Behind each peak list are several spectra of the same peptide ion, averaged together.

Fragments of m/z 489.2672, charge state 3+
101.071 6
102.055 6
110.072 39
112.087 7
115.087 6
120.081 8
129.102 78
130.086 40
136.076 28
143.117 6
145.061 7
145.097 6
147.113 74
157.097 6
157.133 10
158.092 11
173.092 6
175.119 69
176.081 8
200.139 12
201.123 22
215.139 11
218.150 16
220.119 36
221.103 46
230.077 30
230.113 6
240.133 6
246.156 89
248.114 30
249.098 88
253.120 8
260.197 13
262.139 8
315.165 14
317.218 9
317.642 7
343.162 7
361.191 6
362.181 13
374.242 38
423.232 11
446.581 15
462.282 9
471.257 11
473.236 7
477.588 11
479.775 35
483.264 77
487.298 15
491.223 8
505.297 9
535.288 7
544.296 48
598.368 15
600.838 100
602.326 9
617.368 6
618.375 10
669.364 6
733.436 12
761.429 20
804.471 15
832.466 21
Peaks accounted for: 175.119 (y1 +R), 487.298 (y4 +IAQ), 602.326 (y5 +D), 423.232 (y7^2+ +SR), 479.775 (y8^2+ +L), 544.296 (y9^2+ +E), 600.838 (y10^2+ +L), 669.364 (y11^2+ +H), 446.581 (y11^3+), 158.092 (y1-NH3), 471.257 (y8-NH3^2+), 535.288 (y9-H2O^2+), 248.114 (b2-H2O), 249.098 (b2-NH3), 362.181 (b3-NH3), 491.223 (b4-NH3), 101.071 (a1), 483.264 (parent-H2O^3+), 201.123 (internal LS), 102.055 (imm E), 110.072 (imm H), 112.087 (imm R-NH3)
Candidates:
- QHLELSRDIAQR [high]
Mods: none
Calculated monoisotopic mass: 1464.7797 Da
Intensity explained: 45%
Bonds covered: 8 of 11

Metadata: The sample comes from Escherichia coli. Note that fragmentation was by HCD.